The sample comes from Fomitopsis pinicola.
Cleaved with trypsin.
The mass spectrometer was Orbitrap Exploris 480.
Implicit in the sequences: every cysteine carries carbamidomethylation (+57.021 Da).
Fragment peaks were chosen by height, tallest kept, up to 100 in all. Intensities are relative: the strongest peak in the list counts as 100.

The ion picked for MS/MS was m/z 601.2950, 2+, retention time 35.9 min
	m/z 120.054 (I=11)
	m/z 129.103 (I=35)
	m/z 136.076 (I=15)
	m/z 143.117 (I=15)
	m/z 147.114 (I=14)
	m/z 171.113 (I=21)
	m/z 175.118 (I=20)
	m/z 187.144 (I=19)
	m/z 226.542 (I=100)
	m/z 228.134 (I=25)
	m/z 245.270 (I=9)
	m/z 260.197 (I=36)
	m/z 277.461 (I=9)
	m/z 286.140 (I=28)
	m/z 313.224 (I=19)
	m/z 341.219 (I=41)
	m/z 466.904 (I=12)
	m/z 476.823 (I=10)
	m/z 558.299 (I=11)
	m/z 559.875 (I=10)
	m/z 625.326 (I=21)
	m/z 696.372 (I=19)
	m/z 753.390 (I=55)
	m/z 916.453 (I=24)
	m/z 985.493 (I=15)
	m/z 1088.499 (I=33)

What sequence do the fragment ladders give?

Precursor neutral mass is 1200.575 Da (m/z 601.2950, charge state 2+).

The y ions, taken from the C-terminus, build up from water plus a proton (19.018):
y1 175.118: +156.100 = R
y(n) 625.326: +450.208 = an open gap
y(n) 696.372: +71.046 = A
y(n) 753.390: +57.018 = G
y(n) 916.453: +163.063 = Y
y(n) 1088.499: +172.046 = a gap, perhaps D + G
Mass difference, last y ion to MH+: 113.08 = L/I

b ions, from the N-terminus, starting at a proton (1.007):
b2 171.113: +170.106 = a gap, perhaps A + V, or G + L/I
b3 286.140: +115.027 = D

Given the precursor mass, the b ion at 171.113 and the y ion at 1088.499 break bonds that are 57.02 apart: G

These singly charged ions give only part of the sequence: LGDYGA[gap 450.208]R. Any L could be I.

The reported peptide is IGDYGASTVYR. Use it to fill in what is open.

450.208 Da is STVY, whose residues add up to 450.211.
The peptide's calculated mass is 1200.578 Da.

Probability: 99%
Fragment matches: y1 175.118 | y5 625.326 | y6 696.372 | y7 753.390 | y8 916.453 | y10 1088.499 | b2 171.113 | b3 286.140 | a2 143.117 | imm(Y) 136.076